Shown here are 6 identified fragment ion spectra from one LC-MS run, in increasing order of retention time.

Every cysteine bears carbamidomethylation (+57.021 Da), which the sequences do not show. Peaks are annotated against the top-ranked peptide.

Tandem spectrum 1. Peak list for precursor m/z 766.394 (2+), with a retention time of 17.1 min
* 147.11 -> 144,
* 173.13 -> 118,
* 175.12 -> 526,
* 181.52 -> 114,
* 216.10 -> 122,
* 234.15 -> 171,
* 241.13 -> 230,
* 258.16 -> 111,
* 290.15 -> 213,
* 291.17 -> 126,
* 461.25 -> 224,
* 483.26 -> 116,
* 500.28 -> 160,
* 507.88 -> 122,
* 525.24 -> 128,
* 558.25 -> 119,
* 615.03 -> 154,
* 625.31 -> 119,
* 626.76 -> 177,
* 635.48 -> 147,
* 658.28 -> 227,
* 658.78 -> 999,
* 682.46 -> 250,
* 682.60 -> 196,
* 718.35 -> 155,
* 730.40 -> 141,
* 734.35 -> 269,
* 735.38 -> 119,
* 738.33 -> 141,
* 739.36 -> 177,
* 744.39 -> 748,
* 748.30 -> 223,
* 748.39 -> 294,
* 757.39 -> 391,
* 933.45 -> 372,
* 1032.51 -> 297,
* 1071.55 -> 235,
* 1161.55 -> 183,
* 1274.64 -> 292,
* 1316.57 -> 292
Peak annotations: 175.12 y1+ +R, 461.25 y4+ +ANT, 718.35 y6+ +QE, 933.45 y8+ +SQ, 1032.51 y9+ +V, 1161.55 y10+ +E, 1274.64 y11+ +L, 258.16 b2+ +TR, 500.28 b4+ +LE, 1071.55 b9+, 241.13 b2-NH3+, 483.26 b4-NH3+, 757.39 parent-H2O++
Best match: TRLEVSQQEANTR
Confidence: very strong
Lower-ranked matches: nothing close
Modified residues: none | Monoisotopic mass: 1530.7750 Da | Measured neutral mass: 1530.773 Da | Order taken from the database: T1-R2, S6-Q7, Q8-E9, A10-T12

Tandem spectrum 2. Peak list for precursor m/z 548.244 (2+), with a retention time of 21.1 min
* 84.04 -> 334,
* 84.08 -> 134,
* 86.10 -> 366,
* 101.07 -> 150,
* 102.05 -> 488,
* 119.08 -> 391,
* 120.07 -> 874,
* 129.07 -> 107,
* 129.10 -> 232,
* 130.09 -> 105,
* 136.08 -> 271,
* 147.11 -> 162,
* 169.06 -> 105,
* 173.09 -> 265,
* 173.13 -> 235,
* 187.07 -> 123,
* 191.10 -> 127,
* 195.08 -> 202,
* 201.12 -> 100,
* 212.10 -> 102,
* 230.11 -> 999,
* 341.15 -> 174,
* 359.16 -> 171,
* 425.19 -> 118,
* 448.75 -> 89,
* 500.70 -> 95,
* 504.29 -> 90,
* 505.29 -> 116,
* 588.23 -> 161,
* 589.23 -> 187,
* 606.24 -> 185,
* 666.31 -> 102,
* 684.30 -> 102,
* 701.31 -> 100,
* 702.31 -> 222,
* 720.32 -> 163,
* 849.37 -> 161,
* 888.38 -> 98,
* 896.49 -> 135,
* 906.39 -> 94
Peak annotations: 120.07 y1+ +T, 191.10 y2+ +A, 230.11 b2+ +TQ, 606.24 b6+, 102.05 y1-H2O+, 173.09 y2-H2O+, 359.16 y4-H2O+, 212.10 b2-H2O+, 588.23 b6-H2O+, 701.31 b7-H2O+, 129.07 GA internal, 169.06 EG-H2O internal, 173.13 SI-CO internal, 187.07 EG internal, 201.12 SI internal, 84.04 immonium E-H2O, 86.10 immonium L/I, 101.07 immonium Q
Best match: TQSSDSIEGAT
Confidence: strong
Lower-ranked matches: nothing close
Modified residues: none | Monoisotopic mass: 1094.4728 Da | Measured neutral mass: 1094.473 Da | Order taken from the database: T1-Q2, S3-S6, I7-G9

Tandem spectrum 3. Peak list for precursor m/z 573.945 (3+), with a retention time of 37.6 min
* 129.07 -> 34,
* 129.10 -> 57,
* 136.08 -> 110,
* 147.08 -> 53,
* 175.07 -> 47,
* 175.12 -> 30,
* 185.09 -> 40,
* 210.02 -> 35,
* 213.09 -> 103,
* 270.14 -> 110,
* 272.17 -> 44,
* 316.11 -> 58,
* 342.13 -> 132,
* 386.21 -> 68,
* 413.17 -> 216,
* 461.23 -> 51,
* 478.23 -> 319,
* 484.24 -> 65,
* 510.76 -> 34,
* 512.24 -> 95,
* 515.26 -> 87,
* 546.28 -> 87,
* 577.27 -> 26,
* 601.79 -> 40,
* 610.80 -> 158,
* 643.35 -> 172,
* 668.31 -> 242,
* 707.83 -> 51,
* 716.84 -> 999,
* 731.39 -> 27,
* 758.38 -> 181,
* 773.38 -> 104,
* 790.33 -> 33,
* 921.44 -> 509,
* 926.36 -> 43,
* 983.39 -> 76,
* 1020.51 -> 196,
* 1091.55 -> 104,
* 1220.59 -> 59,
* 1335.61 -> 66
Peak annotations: 175.12 y1+ +R, 272.17 y2+ +P, 386.21 y3+ +N, 515.26 y4+ +E, 643.35 y5+ +K, 758.38 y6+ +D, 921.44 y7+ +Y, 461.23 y7++, 1020.51 y8+ +V, 510.76 y8++, 1091.55 y9+ +A, 546.28 y9++, 1220.59 y10+ +E, 610.80 y10++, 1335.61 y11+ +D, 668.31 y11++, 716.84 y12++ +P, 478.23 y12+++, 773.38 y13++ +L, 175.07 b2+ +SS, 601.79 y10-H2O++, 707.83 y12-H2O++, 270.14 b3-H2O+, 147.08 a2+, 185.09 PD-CO internal, 213.09 PD internal, 316.11 DEA internal, 342.13 PDE internal, 413.17 PDEA internal, 512.24 PDEAV internal, 136.08 immonium Y
Best match: SSLPDEAVYDKENPR
Confidence: very strong
Lower-ranked matches: nothing close
Modified residues: none | Monoisotopic mass: 1718.8111 Da | Measured neutral mass: 1718.813 Da | Order taken from the database: none

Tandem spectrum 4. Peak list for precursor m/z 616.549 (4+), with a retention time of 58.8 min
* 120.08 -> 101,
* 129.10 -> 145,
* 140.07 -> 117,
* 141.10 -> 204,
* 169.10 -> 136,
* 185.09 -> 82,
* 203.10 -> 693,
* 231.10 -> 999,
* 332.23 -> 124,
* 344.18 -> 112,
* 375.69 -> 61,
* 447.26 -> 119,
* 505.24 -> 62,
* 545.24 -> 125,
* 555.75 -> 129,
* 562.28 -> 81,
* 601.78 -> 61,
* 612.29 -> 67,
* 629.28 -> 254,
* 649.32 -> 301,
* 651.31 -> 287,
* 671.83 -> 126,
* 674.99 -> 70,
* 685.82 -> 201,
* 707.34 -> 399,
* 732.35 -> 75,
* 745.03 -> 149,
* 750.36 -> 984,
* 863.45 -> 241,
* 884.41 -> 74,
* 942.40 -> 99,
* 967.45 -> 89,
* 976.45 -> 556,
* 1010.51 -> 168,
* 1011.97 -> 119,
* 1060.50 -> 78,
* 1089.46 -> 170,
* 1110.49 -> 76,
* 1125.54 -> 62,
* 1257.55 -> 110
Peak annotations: 332.23 y3+ +GKK, 447.26 y4+ +D, 562.28 y5+ +D, 649.32 y6+ +S, 750.36 y7+ +T, 375.69 y7++, 863.45 y8+ +I, 1010.51 y9+ +F, 1125.54 y10+ +D, 884.41 y15++, 976.45 y17++ +PS, 651.31 y17+++, 1011.97 y18++ +A, 674.99 y18+++, 1060.50 y19++ +P, 707.34 y19+++, 745.03 y20+++ +L, 231.10 b2+ +TE, 344.18 b3+ +L, 129.10 y1-H2O+, 732.35 y7-H2O+, 967.45 y17-H2O++, 203.10 a2+, 612.29 parent-NH3++++, 141.10 PA-CO internal, 169.10 PA internal, 185.09 PS internal, 120.08 immonium F
Best match: TELPAPSHDKDFDFITSDDGKK
Confidence: very strong
Lower-ranked matches: nothing close
Modified residues: none | Monoisotopic mass: 2462.1601 Da | Measured neutral mass: 2462.167 Da | Order taken from the database: T1-E2, P6-S7, H8-F12, G20-K22

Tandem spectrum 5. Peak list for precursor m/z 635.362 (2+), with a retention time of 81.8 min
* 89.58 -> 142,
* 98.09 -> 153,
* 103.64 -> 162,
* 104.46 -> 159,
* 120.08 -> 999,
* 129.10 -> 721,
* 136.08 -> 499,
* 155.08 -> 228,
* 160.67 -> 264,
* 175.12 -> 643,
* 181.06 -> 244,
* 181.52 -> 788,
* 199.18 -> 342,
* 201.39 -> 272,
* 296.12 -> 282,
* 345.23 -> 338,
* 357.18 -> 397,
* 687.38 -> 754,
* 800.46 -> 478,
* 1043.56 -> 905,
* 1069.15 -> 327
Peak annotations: 175.12 y1+ +R, 345.23 y3+ +LG, 687.38 y7+, 800.46 y8+ +I, 1043.56 y11+ +DGA, 199.18 a2+, 357.18 LDGA internal
Best match: LLDGAIGGIDLGR
Confidence: strong
Lower-ranked matches: nothing close
Modified residues: none | Monoisotopic mass: 1268.7089 Da | Measured neutral mass: 1268.709 Da | Order taken from the database: D3-A5, G7-D10, L11-G12

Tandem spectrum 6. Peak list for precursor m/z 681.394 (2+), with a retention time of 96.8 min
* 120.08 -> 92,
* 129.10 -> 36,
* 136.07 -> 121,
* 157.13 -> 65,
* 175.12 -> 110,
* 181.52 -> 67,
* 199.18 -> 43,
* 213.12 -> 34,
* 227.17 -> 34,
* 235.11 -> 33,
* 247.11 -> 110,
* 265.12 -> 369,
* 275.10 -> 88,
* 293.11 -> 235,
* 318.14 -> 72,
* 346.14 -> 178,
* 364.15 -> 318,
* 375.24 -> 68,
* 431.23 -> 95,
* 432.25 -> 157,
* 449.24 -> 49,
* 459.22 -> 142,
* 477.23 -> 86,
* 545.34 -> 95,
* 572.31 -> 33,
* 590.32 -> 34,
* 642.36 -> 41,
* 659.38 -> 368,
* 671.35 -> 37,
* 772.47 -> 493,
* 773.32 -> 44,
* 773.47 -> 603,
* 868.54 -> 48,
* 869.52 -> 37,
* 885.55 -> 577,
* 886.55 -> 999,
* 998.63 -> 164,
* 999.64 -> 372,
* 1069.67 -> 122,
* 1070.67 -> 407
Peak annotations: 175.12 y1+ +R, 375.24 y3+ +SL, 432.25 y4+ +G, 545.34 y5+ +L, 659.38 y6+ +N, 772.47 y7+ +L, 885.55 y8+ +L, 998.63 y9+ +I, 1069.67 y10+ +A, 293.11 b2+ +EY, 364.15 b3+ +A, 477.23 b4+ +I, 590.32 b5+ +L, 642.36 y6-NH3+, 275.10 b2-H2O+, 346.14 b3-H2O+, 459.22 b4-H2O+, 572.31 b5-H2O+, 265.12 a2+, 449.24 a4+, 199.18 IL-CO internal, 227.17 IL internal, 235.11 YA internal, 136.07 immonium Y
Best match: EYAILLNLGSLR
Confidence: very strong
Lower-ranked matches: nothing close
Modified residues: none | Monoisotopic mass: 1360.7715 Da | Measured neutral mass: 1360.773 Da | Order taken from the database: E1-Y2, S10-L11

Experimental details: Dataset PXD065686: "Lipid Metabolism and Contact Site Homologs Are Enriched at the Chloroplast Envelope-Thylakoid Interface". Organism of origin: Lathyrus oleraceus. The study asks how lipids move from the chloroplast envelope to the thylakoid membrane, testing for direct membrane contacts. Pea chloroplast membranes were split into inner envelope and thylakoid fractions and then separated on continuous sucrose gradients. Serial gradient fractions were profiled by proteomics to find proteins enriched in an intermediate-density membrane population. The sample: material: chloroplast membrane fraction; extract: sucrose gradient membrane fraction, in-gel tryptic digest. The sample was digested using trypsin. Instrument: Orbitrap Eclipse.